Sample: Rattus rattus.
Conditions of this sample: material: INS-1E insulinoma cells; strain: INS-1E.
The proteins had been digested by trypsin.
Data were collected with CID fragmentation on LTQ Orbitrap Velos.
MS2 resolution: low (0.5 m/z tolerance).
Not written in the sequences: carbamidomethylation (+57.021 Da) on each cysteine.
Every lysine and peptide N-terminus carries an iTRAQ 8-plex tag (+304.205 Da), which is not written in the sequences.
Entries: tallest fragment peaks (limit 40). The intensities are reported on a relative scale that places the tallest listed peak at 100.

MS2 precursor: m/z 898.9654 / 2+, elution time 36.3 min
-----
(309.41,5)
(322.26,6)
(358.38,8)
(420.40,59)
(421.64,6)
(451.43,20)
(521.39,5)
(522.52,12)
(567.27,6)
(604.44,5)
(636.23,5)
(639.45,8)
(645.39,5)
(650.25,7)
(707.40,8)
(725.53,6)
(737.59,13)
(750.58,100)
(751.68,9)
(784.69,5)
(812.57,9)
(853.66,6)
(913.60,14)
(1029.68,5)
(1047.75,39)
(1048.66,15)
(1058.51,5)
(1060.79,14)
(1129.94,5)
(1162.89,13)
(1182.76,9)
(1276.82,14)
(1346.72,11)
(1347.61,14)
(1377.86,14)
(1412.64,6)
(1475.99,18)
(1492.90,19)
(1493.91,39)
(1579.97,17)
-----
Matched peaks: y1 +K 451.43, y2 +A 522.52, y4 +SQ 737.59, y6 +YF 1047.75, y7 +D 1162.89, y8 +N 1276.82, y9 +T 1377.86, b1 +D 420.40, b2 +T 521.39, b4 +ND 750.58, b5 +Y 913.60, b6 +F 1060.79, b9 +SQA 1346.72, y6-18 1029.68, b4 iso1 751.68, y6 iso1 1048.66
Suggested sequence: DTNDYFSQAK (confident, 99%)
Chemical formula: C65[13C]14H121N19[15N]2O26
Monoisotopic mass: 1795.9202 Da
Mass error: -2.2 ppm
Intensity explained: 61%
Precursor neutral mass: 1795.916 Da
Order taken from the database: S7-Q8